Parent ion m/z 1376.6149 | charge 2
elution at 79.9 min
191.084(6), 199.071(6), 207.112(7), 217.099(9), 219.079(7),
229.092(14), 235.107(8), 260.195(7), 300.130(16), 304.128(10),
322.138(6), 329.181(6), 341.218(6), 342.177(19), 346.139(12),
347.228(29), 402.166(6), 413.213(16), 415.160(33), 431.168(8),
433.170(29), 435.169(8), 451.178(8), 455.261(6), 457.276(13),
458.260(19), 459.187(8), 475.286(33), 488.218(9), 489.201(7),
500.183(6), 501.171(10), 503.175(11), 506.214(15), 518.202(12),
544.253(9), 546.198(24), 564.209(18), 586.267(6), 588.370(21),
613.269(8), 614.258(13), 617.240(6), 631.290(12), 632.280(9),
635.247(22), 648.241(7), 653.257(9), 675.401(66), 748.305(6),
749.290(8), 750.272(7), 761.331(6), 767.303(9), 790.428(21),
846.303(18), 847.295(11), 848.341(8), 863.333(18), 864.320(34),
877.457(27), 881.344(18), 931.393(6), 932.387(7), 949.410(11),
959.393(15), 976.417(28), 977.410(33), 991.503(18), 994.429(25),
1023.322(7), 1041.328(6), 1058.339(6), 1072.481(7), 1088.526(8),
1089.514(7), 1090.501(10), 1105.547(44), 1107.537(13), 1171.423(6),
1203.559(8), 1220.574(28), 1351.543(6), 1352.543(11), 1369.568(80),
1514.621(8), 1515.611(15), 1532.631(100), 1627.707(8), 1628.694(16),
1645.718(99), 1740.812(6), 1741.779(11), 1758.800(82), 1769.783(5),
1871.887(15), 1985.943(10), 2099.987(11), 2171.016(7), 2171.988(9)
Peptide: ESFSMANNIILYC[+45.9877]DNNSDSLQSLK
Conf.: good, 90%
Source protein: mitogen-activated protein kinase kinase kinase (MAP3K5, A0A8C0M897) | Location: 165-188 | Precursor neutral mass: 2751.215 Da
Interpreted peaks: 191.084 -> int SM-CO | 199.071 -> b2-H2O | 207.112 -> int SF-CO | 217.099 -> int SF-H2O | 219.079 -> int SM | 229.092 -> int NN | 235.107 -> int SF | 260.195 -> y2 | 300.130 -> int ANN | 304.128 -> int SFS-H2O | 322.138 -> int SFS | 329.181 -> int SLQ | 341.218 -> int NII | 342.177 -> int NNI | 346.139 -> b3-H2O | 347.228 -> y3 | 413.213 -> int ANNI | 431.168 -> int MANN | 433.170 -> b4-H2O | 451.178 -> b4 | 455.261 -> int NNII | 457.276 -> y4-H2O | 458.260 -> y4-NH3 | 475.286 -> y4 | 564.209 -> b5-H2O | 588.370 -> y5 | 635.247 -> b6-H2O | 653.257 -> b6 | 675.401 -> y6 | 749.290 -> b7-H2O | 750.272 -> b7-NH3 | 767.303 -> b7 | 790.428 -> y7 | 863.333 -> b8-H2O | 864.320 -> b8-NH3 | 877.457 -> y8 | 881.344 -> b8 | 976.417 -> b9-H2O | 977.410 -> b9-NH3 | 991.503 -> y9 | 994.429 -> b9 | 1088.526 -> y10-NH3 | 1089.514 -> b10-H2O | 1105.547 -> y10 | 1203.559 -> b11-NH3 | 1351.543 -> y12-H2O | 1352.543 -> y12-NH3 | 1369.568 -> y12 | 1515.611 -> b13-NH3 | 1627.707 -> y14-H2O | 1628.694 -> y14-NH3 | 1645.718 -> y14 | 1741.779 -> y15-NH3 | 1758.800 -> y15 | 1871.887 -> y16 | 1985.943 -> y17 | 2099.987 -> y18 | 2171.016 -> y19

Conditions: Taxonomy: Canis lupus familiaris. Conditions of this sample: strain: MDCK; material: cells; genotype: FLAG-tagged ASK1 stable expression with tetracycline-inducible Scrib shRNA; extract: biotin switch, anti-FLAG immunoprecipitation of ASK1, trypsin digest. The digesting enzyme was trypsin. The mass spectrometer used for acquisition was Q Exactive.